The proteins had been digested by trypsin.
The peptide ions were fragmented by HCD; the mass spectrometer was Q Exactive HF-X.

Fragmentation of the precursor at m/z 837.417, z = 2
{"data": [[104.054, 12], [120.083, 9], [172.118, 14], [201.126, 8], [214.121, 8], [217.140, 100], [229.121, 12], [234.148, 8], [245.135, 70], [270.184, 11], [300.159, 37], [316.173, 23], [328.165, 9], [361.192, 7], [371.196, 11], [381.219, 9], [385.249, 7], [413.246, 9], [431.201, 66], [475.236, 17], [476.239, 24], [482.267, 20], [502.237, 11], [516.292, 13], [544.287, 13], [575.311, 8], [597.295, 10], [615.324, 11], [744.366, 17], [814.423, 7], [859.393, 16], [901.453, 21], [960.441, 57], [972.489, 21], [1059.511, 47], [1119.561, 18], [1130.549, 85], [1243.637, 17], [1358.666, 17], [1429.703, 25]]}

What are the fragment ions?
imm(M) 104.054
imm(F) 120.083
int(VT) 201.126
a2 217.140
int(DI) 229.121
y2 234.148
b2 245.135
int(LAD) 300.159
b3 316.173
int(ADIA) 371.196
y3 381.219
int(IAVT) 385.249
int(LADI) 413.246
b4 431.201
y4 482.267
a5 516.292
b5 544.287
y5 597.295
b6 615.324
y6 744.366
y7 859.393
y8 960.441
y9 1059.511
y10 1130.549
y11 1243.637
y12 1358.666
y13 1429.703

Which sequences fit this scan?
1. MLADIAVTDFDTFSK: 99%

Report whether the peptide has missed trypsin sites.
Zero.